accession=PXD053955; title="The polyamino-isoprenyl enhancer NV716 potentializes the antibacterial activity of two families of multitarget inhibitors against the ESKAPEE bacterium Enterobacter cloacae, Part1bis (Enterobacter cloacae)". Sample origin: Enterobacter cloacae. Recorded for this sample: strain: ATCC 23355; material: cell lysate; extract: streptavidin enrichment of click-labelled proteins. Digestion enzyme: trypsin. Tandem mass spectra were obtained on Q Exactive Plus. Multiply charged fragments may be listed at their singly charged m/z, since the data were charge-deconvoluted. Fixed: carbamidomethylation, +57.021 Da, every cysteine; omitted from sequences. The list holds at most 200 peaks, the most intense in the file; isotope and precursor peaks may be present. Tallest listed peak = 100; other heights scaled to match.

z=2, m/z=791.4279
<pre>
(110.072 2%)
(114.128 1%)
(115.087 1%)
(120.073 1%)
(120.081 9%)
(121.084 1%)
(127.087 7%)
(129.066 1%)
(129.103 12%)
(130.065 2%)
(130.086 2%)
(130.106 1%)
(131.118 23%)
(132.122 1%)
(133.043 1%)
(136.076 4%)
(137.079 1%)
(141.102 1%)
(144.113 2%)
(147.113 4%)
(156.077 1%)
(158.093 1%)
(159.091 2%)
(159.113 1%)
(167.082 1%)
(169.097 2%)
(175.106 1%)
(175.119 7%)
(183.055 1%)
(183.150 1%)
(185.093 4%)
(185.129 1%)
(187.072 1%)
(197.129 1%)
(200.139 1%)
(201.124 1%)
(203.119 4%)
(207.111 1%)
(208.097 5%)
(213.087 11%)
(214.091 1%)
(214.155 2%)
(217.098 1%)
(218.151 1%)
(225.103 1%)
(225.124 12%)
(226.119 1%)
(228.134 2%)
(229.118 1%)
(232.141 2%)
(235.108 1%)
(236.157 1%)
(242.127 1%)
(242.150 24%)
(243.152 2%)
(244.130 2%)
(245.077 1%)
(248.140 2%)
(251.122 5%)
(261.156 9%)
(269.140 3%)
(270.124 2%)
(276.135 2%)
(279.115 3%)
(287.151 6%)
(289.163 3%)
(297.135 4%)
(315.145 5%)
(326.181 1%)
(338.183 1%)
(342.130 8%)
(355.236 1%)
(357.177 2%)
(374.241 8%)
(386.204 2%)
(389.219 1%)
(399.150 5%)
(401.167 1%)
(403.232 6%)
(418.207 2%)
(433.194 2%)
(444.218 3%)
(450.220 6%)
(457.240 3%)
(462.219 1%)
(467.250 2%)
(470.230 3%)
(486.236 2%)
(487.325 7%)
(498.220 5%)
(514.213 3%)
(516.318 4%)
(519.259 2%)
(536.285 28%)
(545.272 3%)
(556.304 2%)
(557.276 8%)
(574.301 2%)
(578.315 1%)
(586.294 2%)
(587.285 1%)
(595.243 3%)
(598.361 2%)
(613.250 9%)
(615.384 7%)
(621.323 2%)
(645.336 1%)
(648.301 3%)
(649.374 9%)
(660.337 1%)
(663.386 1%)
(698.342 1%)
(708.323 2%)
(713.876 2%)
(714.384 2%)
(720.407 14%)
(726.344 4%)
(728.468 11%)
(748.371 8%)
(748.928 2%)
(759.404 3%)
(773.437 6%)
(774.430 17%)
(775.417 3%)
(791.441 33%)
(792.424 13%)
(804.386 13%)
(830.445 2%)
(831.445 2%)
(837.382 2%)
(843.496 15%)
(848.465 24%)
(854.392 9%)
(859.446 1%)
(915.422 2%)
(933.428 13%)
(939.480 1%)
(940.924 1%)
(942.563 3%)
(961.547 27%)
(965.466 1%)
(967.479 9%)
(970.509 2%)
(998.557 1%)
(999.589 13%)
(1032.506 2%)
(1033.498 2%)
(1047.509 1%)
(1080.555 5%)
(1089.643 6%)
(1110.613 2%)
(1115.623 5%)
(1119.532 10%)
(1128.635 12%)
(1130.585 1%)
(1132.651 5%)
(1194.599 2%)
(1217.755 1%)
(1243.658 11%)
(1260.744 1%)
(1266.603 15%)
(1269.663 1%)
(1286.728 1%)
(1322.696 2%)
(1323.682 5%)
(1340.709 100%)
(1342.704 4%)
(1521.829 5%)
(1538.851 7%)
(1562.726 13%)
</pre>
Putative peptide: LQPDEGVDIQILNK [99%]
Modifications: none | Molecular formula: C69H116N18O24 | Calculated monoisotopic mass: 1580.8410 Da | Mass error: +0.2 ppm | Matched intensity: 37% | Backbone bonds with an ion: 12 of 13 | Observed mass: 1580.841 Da | Order not shown by the fragments: L1-Q2
Identified fragments: 129.103 y1-H2O, 130.086 y1-NH3, 130.106 y1-H2O M+1, 147.113 y1, 214.155 a2, 225.124 b2-NH3, 242.150 b2, 243.152 b2 M+1, 244.130 y2-NH3, 261.156 y2, 342.130 internal PDE, 355.236 internal IQI, 357.177 internal DIQ, 374.241 y3, 399.150 internal PDEG, 401.167 internal DEGV, 487.325 y4, 498.220 internal PDEGV, 556.304 y10-NH3^2+, 598.361 y5-NH3, 613.250 internal PDEGVD, 615.384 y5, 728.468 y6, 843.496 y7, 854.392 b8, 939.480 a9, 942.563 y8, 967.479 b9, 999.589 y9, 1110.613 y10-H2O, 1128.635 y10, 1243.658 y11, 1322.696 y12-H2O, 1323.682 y12-NH3, 1340.709 y12